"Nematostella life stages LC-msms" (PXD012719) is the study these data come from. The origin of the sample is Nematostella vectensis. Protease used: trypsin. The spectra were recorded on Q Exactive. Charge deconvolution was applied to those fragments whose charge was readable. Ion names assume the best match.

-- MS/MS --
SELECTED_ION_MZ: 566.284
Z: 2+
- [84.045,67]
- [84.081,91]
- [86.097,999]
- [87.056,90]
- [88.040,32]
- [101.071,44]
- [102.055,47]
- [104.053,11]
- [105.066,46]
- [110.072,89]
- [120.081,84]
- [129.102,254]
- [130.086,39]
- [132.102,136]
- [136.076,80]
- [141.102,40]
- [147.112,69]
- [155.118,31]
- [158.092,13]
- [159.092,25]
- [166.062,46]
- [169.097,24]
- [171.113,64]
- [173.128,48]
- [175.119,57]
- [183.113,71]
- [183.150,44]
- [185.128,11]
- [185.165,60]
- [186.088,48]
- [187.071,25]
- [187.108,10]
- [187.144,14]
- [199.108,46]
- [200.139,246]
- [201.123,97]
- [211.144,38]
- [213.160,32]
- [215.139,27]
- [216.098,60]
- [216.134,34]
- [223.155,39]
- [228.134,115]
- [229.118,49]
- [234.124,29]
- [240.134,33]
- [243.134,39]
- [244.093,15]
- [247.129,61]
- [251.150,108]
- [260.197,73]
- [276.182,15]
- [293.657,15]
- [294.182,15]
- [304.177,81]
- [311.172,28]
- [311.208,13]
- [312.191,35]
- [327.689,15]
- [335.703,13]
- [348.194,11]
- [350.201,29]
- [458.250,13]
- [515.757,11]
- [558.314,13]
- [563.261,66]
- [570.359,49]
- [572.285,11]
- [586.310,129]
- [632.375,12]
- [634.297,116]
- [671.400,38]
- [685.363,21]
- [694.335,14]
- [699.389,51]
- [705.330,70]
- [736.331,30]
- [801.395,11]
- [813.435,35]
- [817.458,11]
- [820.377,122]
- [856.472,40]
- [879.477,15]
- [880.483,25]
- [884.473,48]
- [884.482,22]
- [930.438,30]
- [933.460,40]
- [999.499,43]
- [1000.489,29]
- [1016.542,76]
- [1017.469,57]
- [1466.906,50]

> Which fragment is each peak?
86.097	immonium L/I
820.377	y7
634.297	y6
84.045	immonium E-H2O
563.261	y5
171.113	a2
175.119	y1
102.055	immonium E
199.108	b2
933.460	y8
312.191	b3
159.092	immonium W
294.182	b3-H2O
158.092	y1-NH3
104.053	immonium M
515.757	y9++

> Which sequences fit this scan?
TPLWAGMAER
How sure: confident, 99%
Not ruled out: none

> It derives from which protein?
Uncharacterized protein (NEMVEDRAFT_v1g160897, A7RNE0), residues 216 to 225.

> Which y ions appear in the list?
y1, y5, y6, y7, y8 and y9.

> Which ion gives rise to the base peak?
m/z 86.097 is labelled immonium L/I, which refers to the immonium ion of leucine or isoleucine.

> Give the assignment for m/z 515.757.
The peak at m/z 515.757 is the ion y9++, which here means the last 9 residues (PLWAGMAER), charge 2+.